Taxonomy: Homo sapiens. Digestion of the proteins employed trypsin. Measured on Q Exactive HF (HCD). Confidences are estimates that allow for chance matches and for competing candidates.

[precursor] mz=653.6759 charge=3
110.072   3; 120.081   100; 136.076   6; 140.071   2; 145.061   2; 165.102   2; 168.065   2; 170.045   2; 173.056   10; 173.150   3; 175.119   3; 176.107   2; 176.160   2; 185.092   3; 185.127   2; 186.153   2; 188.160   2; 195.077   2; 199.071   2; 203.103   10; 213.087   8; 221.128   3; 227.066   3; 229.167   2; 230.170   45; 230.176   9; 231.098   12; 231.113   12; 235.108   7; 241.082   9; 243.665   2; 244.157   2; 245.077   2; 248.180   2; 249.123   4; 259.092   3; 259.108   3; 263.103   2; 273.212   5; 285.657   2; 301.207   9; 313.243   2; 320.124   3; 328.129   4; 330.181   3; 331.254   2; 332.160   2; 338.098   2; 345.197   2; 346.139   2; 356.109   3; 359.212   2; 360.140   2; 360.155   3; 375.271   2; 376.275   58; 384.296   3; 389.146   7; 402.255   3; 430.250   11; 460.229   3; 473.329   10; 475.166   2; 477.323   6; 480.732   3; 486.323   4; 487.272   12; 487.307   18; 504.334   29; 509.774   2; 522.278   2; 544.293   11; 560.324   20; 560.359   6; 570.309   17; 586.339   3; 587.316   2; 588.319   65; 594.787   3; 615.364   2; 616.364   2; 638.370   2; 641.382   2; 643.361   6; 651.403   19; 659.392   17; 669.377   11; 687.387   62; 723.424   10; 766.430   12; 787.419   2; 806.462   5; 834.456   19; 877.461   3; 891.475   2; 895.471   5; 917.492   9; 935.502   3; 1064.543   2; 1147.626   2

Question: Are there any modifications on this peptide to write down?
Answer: Yes, it carries a TMT 6/10/11-plex tag on the N-terminus and a TMT 6/10/11-plex tag on K13.

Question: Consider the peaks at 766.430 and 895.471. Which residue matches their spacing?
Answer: Here the gap is 129.041, a match for glutamate (E) with its residue mass of 129.043.

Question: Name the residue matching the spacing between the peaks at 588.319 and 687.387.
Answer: Observed 99.068, residue mass 99.068, matched to valine (V).

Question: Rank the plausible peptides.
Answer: {"(tmt)-AEGTVFTEEDFQK(tmt)": "99%"}

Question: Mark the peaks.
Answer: 120.081 = immonium F; 203.103 = internal TE-CO; 213.087 = internal TE-H2O; 221.128 = internal FT-CO; 227.066 = internal ED-H2O; 230.170 = tag ion; 231.098 = internal TE; 231.113 = internal FT-H2O; 235.108 = internal DF-CO; 241.082 = internal EE-H2O; 244.157 = y2-NH3++; 245.077 = internal ED; 249.123 = internal FT; 259.092 = internal EE; 263.103 = internal DF; 273.212 = a1; 301.207 = b1; 360.140 = internal TEE; 376.275 = y1; 402.255 = a2; 430.250 = b2; 475.166 = internal TEED; 486.323 = y2-H2O; 487.272 = b3; 487.307 = y2-NH3; 504.334 = y2; 560.324 = a4; 570.309 = b4-H2O; 588.319 = b4; 651.403 = y3; 659.392 = a5; 669.377 = b5-H2O; 687.387 = b5; 766.430 = y4; 806.462 = a6; 834.456 = b6; 877.461 = y5-H2O; 895.471 = y5; 917.492 = b7-H2O; 935.502 = b7; 1064.543 = b8

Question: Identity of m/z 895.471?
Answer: The peak at m/z 895.471 belongs to y5, i.e. the last 5 residues (EDFQK), charge 1+.

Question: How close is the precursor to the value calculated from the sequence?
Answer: The theoretical value, m/z 653.6752, yields a relative error of +1.0 ppm.

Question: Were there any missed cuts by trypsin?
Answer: The peptide contains none.